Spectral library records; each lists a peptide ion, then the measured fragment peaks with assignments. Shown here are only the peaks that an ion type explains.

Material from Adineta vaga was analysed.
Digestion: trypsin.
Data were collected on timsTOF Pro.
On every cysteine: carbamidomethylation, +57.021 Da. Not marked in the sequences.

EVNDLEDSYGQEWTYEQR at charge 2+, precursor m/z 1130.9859
343.1637 10 b3+
432.2210 55 y3+
440.1792 25 b4-H2O+
458.1904 35 b4+
472.2070 19 NDLE internal
543.2807 16 a5+
553.2647 29 b5-H2O+
571.2729 43 b5+
595.2843 95 y4+
672.3200 12 a6+
682.2996 27 b6-H2O+
696.3322 129 y5+
700.3171 64 b6+
815.3428 31 b7+
882.4119 71 y6+
884.3627 25 b8-H2O+
1011.4504 42 y7+
1047.4247 11 b9-H2O+
1065.4396 13 b9+
1139.5059 39 y8+
1196.5347 100 y9+
1250.5223 13 b11+
1359.6112 19 y10+
1446.6342 19 y11+
1561.6461 44 y12+
2032.8539 39 y16+
2260.9641 999 precursor+
Confidence: 0.99

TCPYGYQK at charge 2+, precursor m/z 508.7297
262.0857 20 b2+
275.1710 50 y2+
318.1471 43 PYG internal
438.2361 47 y3+
495.2568 214 y4+
609.2659 81 PYGYQ internal
641.2988 31 y5-NH3+
658.3199 240 y5+
738.3461 116 y6-NH3+
755.3721 999 y6+
915.4046 26 y7+
Confidence: 0.99